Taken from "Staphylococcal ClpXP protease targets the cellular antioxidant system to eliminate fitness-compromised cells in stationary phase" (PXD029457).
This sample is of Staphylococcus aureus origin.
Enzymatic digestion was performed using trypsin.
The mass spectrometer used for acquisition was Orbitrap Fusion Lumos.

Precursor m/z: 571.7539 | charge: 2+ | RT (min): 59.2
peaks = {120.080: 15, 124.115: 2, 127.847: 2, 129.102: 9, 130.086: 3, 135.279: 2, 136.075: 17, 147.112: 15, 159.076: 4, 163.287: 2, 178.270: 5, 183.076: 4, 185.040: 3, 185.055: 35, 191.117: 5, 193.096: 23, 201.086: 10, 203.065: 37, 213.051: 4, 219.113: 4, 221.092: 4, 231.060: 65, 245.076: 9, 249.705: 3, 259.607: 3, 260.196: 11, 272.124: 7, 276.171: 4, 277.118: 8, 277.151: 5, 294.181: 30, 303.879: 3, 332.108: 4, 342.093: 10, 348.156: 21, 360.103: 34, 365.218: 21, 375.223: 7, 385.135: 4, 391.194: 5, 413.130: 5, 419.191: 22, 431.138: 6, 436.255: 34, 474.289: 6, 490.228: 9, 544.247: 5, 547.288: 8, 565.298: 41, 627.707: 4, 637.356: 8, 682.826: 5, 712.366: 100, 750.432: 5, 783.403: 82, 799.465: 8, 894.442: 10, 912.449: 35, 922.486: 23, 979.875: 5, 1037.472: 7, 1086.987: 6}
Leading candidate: DDEAFEAAFK [99%]
Mods: none; Formula: C51H71N11O19; Theoretical neutral mass: 1141.4928 Da; Matched intensity: 74%; Cleavages seen: 8 of 9; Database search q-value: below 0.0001; Precursor neutral mass: 1141.493 Da
Peak labels:
- 712.366: y6
- 783.403: y7
- 231.060: b2
- 565.298: y5
- 203.065: a2
- 912.449: y8
- 436.255: y4
- 360.103: b3
- 294.181: y2
- 419.191: int(AFEA)
- 365.218: y3
- 348.156: int(EAF)
- 120.080: imm(F)
- 147.112: y1
- 342.093: b3-18
- 201.086: int(EA)
- 894.442: y8-18
- 129.102: y1-18
- 245.076: int(DE)
- 277.118: int(FE)
- 547.288: y5-18
- 272.124: int(EAA)
- 431.138: b4
- 191.117: int(AF-28)
- 413.130: b4-18
- 277.151: y2-17
- 276.171: y2-18
- 213.051: b2-18
- 332.108: a3
- 219.113: int(AF)
- 183.076: int(EA-18)
- 130.086: y1-17